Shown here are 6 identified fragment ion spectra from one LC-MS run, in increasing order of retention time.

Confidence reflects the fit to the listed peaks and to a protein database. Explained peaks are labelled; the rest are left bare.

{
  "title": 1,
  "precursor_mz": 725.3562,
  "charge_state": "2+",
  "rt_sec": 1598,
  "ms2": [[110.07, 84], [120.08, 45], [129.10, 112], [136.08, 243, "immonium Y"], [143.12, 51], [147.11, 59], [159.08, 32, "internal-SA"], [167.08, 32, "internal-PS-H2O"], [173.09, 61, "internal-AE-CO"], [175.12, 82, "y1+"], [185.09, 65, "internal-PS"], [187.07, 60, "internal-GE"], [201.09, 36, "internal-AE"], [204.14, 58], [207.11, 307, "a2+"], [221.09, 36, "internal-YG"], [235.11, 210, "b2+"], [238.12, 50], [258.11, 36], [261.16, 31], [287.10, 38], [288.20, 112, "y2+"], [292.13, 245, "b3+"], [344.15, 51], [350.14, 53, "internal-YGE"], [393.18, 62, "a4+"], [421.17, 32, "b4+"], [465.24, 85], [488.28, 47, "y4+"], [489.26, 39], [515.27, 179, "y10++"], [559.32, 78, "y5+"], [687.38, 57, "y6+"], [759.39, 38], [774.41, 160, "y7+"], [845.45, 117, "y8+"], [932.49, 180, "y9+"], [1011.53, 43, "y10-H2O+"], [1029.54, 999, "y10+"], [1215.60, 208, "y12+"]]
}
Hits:
1. AYGEPSASQAAELR [confident, 99%]
Chemical formula: C61H96N18O23

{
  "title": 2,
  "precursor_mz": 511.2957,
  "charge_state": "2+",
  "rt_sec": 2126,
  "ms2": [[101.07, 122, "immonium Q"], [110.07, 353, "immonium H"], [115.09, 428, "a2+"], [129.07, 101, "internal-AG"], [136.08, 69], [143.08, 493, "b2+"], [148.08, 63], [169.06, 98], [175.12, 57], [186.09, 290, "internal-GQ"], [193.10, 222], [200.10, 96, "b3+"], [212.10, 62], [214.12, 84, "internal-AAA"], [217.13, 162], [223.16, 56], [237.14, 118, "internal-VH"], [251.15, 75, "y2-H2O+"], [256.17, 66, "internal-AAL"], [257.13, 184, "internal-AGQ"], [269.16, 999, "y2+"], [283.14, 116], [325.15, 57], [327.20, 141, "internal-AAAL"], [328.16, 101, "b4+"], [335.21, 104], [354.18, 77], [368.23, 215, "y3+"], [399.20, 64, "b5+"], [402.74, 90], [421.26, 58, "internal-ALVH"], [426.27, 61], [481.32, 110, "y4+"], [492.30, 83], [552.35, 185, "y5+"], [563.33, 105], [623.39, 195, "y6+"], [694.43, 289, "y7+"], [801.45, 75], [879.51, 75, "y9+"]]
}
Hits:
1. AAGQAAALVHI [confident, 99%]
Chemical formula: C45H76N14O13

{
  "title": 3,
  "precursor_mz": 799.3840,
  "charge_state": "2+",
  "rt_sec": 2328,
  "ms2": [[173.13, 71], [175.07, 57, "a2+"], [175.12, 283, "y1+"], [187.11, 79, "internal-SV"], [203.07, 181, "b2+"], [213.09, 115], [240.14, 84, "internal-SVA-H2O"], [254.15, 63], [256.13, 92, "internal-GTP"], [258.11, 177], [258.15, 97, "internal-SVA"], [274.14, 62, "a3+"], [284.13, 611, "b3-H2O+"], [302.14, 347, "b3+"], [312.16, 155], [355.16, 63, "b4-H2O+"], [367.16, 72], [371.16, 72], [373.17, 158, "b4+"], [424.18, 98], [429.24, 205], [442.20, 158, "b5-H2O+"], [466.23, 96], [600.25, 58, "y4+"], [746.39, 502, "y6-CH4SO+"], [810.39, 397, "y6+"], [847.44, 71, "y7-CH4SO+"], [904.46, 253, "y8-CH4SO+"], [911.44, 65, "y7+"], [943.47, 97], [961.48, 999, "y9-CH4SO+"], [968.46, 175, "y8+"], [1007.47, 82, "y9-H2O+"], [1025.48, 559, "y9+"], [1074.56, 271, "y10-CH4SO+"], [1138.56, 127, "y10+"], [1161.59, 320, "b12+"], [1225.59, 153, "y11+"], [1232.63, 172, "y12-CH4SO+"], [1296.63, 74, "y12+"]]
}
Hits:
1. DSVASLGGTPLYM[Oxidation]DR [confident, 99%]
Chemical formula: C67H108N18O25S

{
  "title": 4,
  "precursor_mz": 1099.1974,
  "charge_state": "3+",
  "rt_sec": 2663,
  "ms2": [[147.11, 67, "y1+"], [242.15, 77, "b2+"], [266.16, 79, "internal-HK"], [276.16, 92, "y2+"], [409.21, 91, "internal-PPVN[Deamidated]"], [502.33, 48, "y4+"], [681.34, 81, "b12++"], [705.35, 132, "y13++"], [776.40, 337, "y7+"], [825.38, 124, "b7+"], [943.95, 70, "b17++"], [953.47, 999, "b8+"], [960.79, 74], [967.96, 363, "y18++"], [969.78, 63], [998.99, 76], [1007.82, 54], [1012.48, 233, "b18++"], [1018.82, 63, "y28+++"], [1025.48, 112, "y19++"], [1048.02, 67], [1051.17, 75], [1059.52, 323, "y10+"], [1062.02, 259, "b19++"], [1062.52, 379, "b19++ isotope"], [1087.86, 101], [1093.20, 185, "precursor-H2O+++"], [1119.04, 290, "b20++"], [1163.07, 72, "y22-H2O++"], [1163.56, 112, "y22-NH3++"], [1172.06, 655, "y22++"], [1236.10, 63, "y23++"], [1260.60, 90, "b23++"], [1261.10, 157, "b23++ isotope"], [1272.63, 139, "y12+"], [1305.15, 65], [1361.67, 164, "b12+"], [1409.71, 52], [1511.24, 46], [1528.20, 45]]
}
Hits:
1. IQTESEHKPPVN[Deamidated]GSYFAHVNPADGGC[Carbamidomethyl]LLEK [fairly confident, 90%]
Chemical formula: C144H219N39O48S

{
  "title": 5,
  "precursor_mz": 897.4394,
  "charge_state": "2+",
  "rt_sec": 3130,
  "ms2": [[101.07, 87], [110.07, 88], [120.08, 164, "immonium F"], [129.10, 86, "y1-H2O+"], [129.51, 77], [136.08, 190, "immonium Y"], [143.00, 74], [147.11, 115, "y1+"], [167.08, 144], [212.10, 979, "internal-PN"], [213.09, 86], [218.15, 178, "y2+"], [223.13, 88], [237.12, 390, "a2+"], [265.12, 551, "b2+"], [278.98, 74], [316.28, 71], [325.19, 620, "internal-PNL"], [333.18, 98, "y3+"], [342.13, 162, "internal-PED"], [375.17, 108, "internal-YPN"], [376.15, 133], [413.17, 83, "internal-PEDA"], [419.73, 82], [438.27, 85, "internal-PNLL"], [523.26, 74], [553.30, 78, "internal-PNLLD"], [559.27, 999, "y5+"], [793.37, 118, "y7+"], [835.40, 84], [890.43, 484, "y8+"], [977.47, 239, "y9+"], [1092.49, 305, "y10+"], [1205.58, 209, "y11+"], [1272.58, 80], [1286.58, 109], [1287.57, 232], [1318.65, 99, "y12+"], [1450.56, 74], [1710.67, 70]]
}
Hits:
1. TYPNLLDSPSFPEDAK [confident, 99%]
Chemical formula: C81H120N18O28

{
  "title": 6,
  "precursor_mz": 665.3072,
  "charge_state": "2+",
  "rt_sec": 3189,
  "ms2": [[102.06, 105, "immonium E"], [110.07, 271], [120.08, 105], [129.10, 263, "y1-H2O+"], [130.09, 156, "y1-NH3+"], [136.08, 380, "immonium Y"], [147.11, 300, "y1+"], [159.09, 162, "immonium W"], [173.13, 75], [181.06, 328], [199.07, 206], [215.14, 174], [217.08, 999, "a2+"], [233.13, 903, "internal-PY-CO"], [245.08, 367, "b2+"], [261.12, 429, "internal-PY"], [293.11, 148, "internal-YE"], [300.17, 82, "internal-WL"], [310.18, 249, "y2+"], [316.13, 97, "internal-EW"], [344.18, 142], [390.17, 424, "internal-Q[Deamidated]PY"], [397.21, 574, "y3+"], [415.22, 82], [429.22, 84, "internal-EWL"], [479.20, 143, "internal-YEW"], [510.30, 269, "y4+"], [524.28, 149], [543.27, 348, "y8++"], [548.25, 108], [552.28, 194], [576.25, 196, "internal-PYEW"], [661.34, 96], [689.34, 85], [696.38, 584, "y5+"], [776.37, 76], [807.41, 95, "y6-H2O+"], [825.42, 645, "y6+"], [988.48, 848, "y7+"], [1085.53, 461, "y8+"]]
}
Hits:
1. DQ[Deamidated]PYEWLSYK [confident, 99%]
Chemical formula: C63H84N12O20

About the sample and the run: The sample was sourced from Homo sapiens. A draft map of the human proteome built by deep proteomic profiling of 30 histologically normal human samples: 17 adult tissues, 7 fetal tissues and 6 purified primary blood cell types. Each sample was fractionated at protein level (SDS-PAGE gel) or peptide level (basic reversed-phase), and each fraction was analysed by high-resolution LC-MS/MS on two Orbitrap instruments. Conditions of this sample: clinical group: histologically normal; time: adult; material: liver; extract: basic reversed-phase peptide fractionation; method: basic reversed-phase fractionation, LTQ Orbitrap Velos; fraction: 07. The peptide ions were fragmented by HCD.